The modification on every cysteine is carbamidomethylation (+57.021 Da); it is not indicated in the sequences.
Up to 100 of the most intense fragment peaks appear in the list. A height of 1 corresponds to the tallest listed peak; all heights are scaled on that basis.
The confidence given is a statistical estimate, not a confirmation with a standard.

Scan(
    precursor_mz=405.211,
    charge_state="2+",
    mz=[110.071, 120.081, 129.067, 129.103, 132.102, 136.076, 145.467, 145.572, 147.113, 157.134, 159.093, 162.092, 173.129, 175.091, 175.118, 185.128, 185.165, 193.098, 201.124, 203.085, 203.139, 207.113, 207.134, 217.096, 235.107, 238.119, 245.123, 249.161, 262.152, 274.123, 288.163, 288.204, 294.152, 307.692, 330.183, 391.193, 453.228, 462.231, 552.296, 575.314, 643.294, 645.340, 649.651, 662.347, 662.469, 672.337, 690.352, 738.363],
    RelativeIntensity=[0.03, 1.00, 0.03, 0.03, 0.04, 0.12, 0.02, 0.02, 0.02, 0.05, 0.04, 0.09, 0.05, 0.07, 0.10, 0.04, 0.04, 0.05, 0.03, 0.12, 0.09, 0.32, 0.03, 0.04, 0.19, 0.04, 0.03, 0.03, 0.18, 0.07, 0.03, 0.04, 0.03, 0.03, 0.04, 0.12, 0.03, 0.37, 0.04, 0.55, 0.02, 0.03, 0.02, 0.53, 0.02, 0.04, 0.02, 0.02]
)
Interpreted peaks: {"120.081": "imm(F)", "157.134": "LA-CO internal", "173.129": "SL-CO internal", "175.118": "y1", "185.128": "LA internal", "201.124": "SL internal", "207.113": "a2", "217.096": "b2-H2O", "235.107": "b2", "245.123": "y2-NH3", "262.152": "y2", "288.163": "y5++", "330.183": "b3-H2O", "391.193": "y3", "462.231": "y4", "575.314": "y5", "662.347": "y6"}
Shortlist:
  FSLAESR (prob. 99%)
PTMs: none
Chemical formula: C35H56N10O12
Calculated mass: 808.4079 Da
Protein's organism: Homo sapiens
Neutral mass: 808.407 Da
Specificity: one end was not made by the enzyme

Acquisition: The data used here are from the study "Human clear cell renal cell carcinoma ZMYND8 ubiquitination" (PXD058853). This sample is of Homo sapiens origin. Experimental condition: strain: HEK293T; material: cell lysate immunoprecipitate; genotype: overexpression of tagged ZMYND8, ubiquitin and SPOP. Protease for the digest: trypsin. Instrument: LTQ Orbitrap Elite. Note that fragments of known charge are reported as if singly charged.